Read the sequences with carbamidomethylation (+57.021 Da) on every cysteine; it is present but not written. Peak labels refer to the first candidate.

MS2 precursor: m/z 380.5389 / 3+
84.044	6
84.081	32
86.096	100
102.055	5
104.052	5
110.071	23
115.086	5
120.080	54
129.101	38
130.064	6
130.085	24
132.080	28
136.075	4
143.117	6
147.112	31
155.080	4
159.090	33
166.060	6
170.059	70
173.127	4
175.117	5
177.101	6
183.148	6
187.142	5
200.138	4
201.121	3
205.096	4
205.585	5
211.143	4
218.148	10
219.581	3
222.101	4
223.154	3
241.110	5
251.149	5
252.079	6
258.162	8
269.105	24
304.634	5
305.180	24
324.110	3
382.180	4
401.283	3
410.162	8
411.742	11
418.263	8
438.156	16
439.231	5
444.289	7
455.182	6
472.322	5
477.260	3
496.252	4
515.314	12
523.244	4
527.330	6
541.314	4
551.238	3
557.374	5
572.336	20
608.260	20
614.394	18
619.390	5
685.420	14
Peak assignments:
y1+	147.112
y2+	218.148
y3+	305.180
y4+	418.263
y5+	515.314
y5++	258.162
y6+	572.336
y7+	685.420
y8++	411.742
y9++	477.260
b3+	455.182
y1-H2O+	129.101
y1-NH3+	130.085
y2-H2O+	200.138
y2-NH3+	201.121
int GP	155.080
int PL-CO	183.148
int PL	211.143
int HL-CO	223.154
int MH-CO	241.110
int HL	251.149
int MH	269.105
imm(K-NH3)	84.081
imm(L/I)	86.096
imm(M)	104.052
imm(H)	110.071
imm(W)	159.090
Assignment: WMHLGPLSAK (99%)
Modifications: none
Molecular formula: C53H82N14O12S
Monoisotopic mass: 1138.5957 Da
Precursor mass error: -0.8 ppm
Share of listed intensity explained: 56%
Bond coverage: 9 of 9
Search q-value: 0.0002
Order not shown by the fragments: none

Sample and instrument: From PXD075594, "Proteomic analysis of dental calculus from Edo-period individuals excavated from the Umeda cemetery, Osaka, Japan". Conditions of this sample: organism: Homo sapiens; material: dental calculus (archaeological). The digestion used trypsin. MS instrument: Q Exactive Plus | fragmentation: HCD.